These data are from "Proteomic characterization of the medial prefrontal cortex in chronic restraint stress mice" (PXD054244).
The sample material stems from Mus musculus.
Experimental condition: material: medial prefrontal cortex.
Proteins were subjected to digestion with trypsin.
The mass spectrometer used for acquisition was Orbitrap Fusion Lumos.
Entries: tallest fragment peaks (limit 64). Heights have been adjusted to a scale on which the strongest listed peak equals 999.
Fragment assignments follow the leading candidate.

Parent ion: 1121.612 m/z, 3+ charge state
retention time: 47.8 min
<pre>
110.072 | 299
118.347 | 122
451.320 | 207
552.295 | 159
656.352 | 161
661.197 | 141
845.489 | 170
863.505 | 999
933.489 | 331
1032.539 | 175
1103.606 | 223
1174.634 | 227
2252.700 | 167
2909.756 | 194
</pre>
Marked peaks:
m/z 110.07: imm(H)
m/z 451.32: y1
m/z 845.49: y5-H2O
m/z 863.51: y5
m/z 933.49: b5
m/z 1032.54: b6
m/z 1103.61: b7
m/z 1174.63: b8
Shortlist:
  (+304.21)-EQELEVAAINPNHPLAQMPLPPSMK(+304.21), probability 90%
Mods: a TMTpro tag on the N-terminus and a TMTpro tag on K25 | Formula: C137[13C]14H246N34[15N]4O43S2 | Calculated mass: 3361.8023 Da | Share of listed intensity explained: 74% | Organism: Mus musculus